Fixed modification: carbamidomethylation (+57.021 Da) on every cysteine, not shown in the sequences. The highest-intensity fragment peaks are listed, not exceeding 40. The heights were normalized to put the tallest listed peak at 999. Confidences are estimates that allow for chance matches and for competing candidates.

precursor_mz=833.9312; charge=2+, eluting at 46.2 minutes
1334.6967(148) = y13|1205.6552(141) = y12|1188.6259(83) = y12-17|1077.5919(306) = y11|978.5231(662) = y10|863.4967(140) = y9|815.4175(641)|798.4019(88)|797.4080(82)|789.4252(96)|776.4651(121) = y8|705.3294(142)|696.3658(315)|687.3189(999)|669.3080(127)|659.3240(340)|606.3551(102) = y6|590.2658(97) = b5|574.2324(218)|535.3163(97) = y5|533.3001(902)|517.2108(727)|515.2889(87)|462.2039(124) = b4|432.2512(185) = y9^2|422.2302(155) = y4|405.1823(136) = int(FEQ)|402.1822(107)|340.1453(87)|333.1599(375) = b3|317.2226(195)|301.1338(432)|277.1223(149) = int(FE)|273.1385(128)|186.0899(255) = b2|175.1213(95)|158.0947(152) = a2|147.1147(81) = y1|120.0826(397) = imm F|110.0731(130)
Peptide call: NAFEQVN[Deamidated]SGLALSSTK
Posterior probability: 0.99
Modifications: deamidation on N7
Theoretical neutral mass: 1665.8210 Da
Mass error: +16.1 ppm
Matched intensity: 40%
Bond coverage: 11 of 15
Residues whose order the peaks leave open: N1-A2, G9-L10, S13-T15

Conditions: Conditions of this sample: material: bacterial cells; medium: meat simulation medium; time: exponential growth phase. The proteins had been digested by trypsin. The spectra come from Q Exactive HF-X, and fragmentation was by HCD.